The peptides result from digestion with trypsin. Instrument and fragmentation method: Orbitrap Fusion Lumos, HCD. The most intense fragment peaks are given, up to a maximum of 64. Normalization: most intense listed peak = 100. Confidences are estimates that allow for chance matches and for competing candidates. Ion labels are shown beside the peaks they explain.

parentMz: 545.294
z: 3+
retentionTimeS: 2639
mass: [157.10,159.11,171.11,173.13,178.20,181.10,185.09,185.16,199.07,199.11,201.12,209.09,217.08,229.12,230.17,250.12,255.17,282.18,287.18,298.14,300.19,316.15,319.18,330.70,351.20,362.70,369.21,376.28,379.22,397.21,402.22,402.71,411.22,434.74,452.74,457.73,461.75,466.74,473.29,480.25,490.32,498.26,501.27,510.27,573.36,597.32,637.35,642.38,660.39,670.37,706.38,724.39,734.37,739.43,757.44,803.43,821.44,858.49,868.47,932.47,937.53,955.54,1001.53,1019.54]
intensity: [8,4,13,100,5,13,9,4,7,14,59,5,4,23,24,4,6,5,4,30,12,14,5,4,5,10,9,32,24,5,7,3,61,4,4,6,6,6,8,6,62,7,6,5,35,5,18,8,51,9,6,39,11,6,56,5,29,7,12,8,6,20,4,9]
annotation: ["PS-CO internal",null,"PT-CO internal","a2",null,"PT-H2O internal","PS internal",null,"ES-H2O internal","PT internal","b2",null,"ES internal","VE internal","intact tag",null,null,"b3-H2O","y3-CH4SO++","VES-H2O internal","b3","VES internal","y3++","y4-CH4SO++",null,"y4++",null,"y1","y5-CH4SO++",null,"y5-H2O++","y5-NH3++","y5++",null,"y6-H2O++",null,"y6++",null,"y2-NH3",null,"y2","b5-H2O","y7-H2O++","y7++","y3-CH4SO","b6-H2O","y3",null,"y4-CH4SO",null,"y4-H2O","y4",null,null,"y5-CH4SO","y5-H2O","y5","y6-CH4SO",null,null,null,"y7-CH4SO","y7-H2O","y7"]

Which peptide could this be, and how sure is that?
SLVESVPTPSM[Oxidation]NK[TMT6plex] (confidence 0.99)